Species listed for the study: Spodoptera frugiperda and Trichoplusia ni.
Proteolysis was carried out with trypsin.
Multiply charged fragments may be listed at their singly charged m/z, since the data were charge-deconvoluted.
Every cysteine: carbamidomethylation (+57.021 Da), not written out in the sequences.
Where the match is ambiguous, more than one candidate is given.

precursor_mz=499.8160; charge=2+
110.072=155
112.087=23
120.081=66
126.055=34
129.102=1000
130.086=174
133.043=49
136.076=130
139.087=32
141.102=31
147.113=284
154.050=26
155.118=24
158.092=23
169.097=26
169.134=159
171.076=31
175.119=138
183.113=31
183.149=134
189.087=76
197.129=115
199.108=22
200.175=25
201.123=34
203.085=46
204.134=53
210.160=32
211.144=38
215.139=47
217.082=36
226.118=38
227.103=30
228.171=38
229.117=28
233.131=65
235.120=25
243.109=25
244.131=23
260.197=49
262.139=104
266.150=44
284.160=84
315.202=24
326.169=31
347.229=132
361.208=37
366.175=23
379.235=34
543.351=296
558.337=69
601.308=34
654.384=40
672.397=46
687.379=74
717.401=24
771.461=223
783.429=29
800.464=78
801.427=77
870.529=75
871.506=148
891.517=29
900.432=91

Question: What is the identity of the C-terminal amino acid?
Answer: K, lysine.

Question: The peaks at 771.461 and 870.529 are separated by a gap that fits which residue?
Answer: A gap of 99.068 fits valine (V), residue mass 99.068.

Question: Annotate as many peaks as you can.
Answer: y(1)-H2O 129.102; y(5) 543.351; y(1) 147.113; y(7) 771.461; y(1)-NH3 130.086; y(3) 347.229; int PVS 284.160; y(8) 870.529; y(2) 260.197; y(4)-NH3(2+) 215.139; y(6) 672.397; int PVS-H2O 266.150; y(6)-H2O 654.384; b(2)-NH3 211.144; b(2) 228.171; b(2)-H2O 210.160; int VEP 326.169; a(2) 200.175

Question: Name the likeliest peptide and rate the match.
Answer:
* KVVEPVSLK: 0.99

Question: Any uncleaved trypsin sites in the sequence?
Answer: The peptide has 1, after K1.

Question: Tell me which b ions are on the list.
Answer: b2.

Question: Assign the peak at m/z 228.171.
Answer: The signal at m/z 228.171 is annotated b(2): the first 2 residues (KV), charge 1+.